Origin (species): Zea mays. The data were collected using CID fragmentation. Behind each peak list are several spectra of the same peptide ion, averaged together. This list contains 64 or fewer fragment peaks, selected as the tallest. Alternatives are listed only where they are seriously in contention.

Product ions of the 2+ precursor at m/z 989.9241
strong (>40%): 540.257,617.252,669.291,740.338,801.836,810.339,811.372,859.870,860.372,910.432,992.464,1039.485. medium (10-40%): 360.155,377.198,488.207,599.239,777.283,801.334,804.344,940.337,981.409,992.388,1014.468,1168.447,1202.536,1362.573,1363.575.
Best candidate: EMVQEC[+57.0215]YEVAAEYETK
How sure: confident, 99%
PTMs: carbamidomethylation on C6; Formula: C84H127N19O32S2; Calculated monoisotopic mass: 1977.8336 Da; Explained intensity: 84%; Cleavages seen: 12 of 15; From protein: Phosphoenolpyruvate carboxylase 2 (PEP4, P51059); Protein's organism: Zea mays
Peaks accounted for: 377.198 [y3+], 540.257 [y4+], 669.291 [y5+], 740.338 [y6+], 811.372 [y7+], 910.432 [y8+], 1039.485 [y9+], 1202.536 [y10+], 1362.573 [y11+], 810.339 [y13++], 859.870 [y14++], 360.155 [b3+], 488.207 [b4+], 617.252 [b5+], 777.283 [b6+], 940.337 [b7+], 1168.447 [b9+], 801.334 [y13-H2O++], 801.836 [y13-NH3++], 599.239 [b5-H2O+], 981.409 [parent-NH3++], 860.372 [y14++ iso1], 1363.575 [y11+ iso1]